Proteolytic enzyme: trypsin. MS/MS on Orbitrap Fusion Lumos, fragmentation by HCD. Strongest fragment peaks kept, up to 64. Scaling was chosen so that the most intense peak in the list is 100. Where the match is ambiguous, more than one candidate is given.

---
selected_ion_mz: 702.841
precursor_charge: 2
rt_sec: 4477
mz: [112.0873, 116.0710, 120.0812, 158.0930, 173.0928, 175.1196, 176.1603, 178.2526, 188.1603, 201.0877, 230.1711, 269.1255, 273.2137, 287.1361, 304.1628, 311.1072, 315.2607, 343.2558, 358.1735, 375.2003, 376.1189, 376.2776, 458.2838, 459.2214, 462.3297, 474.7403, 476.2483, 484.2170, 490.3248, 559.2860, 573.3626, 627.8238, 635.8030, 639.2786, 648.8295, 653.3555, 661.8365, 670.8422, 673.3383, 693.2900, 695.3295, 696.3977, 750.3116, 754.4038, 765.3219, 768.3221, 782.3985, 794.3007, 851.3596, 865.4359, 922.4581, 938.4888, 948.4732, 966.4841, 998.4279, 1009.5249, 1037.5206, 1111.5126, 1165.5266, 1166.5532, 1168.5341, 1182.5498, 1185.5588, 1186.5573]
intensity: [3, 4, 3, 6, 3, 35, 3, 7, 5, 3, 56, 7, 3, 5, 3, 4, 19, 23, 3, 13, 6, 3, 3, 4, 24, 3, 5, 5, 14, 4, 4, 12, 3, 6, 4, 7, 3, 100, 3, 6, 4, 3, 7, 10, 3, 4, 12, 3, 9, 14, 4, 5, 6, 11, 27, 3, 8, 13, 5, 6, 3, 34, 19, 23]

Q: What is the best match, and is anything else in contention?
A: (+229.16)-LFM(+15.99)EM(+31.99)TAER, probability 90%

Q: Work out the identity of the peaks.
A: R-NH3 immonium 112.09; F immonium 120.08; y1-NH3 158.09; y1 175.12; whole tag 230.17; y2-NH3 287.14; y2 304.16; a1 315.26; b1 343.26; y3-NH3 358.17; y3 375.20; y4-NH3 459.22; a2 462.33; y4 476.25; b2 490.32; b3-CH4SO 573.36; y5 639.28; precursor-CH4SO++ 670.84; y6-H2O 750.31; y6 768.32; y7-CH4SO 851.36; b5-CH4SO 865.44; b6-CH4SO 966.48; y8-CH4SO 998.43; b7-CH4SO 1037.52

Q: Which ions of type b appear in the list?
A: b1 and b2.